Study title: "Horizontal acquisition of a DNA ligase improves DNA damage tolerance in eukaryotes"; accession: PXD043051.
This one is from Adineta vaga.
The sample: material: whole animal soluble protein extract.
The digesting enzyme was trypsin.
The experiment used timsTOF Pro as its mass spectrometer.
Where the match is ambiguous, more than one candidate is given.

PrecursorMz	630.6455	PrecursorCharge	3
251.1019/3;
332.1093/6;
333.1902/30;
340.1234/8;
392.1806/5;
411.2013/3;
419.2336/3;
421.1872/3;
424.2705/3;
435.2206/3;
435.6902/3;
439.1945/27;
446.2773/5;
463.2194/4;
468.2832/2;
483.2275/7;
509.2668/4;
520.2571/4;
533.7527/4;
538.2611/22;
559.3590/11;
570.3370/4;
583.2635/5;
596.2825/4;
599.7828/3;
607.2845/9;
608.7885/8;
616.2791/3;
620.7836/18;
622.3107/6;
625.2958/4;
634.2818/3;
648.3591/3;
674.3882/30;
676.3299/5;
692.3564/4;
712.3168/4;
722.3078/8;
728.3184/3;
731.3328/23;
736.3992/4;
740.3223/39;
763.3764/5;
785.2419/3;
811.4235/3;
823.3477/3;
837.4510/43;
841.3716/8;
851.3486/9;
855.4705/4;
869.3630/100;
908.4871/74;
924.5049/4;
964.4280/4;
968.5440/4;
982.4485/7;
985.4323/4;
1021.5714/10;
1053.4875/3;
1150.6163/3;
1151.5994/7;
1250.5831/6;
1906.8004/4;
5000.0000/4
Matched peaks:
m/z 869.3630: b8
m/z 908.4871: y7
m/z 837.4510: y6
m/z 740.3223: b7
m/z 333.1902: y2
m/z 674.3882: y5
m/z 439.1945: b4
m/z 538.2611: b5
m/z 559.3590: y4
m/z 1021.5714: y8
m/z 607.2845: b6-18
m/z 851.3486: b8-18
m/z 340.1234: b3
m/z 841.3716: a8
m/z 722.3078: b7-18
m/z 982.4485: b9
m/z 332.1093: internal-SDE
m/z 446.2773: y3
m/z 392.1806: internal-YDL
m/z 463.2194: internal-IAYD
m/z 520.2571: b5-18
m/z 964.4280: b9-18
m/z 625.2958: b6
m/z 1150.6163: y9
m/z 419.2336: y6(2+)
m/z 411.2013: a4
m/z 421.1872: b4-18
m/z 1053.4875: b10
Proposed peptides:
* HDSVVSDEIAYDLLWK, 0.99
Molecular formula: C86H128N20O28; Error: -3.2 ppm; Intensity explained: 73%; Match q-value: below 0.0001; Observed mass: 1888.915 Da